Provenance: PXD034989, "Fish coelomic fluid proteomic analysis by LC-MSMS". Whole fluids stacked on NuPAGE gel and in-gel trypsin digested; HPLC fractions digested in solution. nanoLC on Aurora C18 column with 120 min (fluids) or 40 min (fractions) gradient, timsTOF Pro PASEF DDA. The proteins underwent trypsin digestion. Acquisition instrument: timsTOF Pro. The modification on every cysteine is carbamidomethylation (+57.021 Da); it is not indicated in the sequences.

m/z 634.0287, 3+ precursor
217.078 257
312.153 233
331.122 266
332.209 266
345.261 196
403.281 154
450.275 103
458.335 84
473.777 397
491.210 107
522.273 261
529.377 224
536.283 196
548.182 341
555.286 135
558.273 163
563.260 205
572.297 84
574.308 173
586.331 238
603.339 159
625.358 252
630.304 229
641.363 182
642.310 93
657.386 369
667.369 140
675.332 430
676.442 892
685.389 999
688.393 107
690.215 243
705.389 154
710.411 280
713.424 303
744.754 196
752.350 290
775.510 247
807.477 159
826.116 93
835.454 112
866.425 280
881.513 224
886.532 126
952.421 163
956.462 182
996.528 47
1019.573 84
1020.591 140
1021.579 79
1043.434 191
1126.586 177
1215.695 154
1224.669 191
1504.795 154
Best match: KINSELPVDEVFAIVVK (0.99)
Calculated monoisotopic mass: 1899.0717 Da
Mass error: -3.9 ppm
Share of listed intensity explained: 30%
Backbone bonds with an ion: 8 of 16
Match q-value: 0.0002
Neutral mass: 1899.064 Da
Assigned peaks:
458.335 → y4
529.377 → y5
555.286 → b5-NH3
572.297 → b5
667.369 → b6-H2O
676.442 → y6
685.389 → b6
775.510 → y7
881.513 → b8
886.532 → y8-H2O
996.528 → b9
1019.573 → y9
1215.695 → y11
1224.669 → b11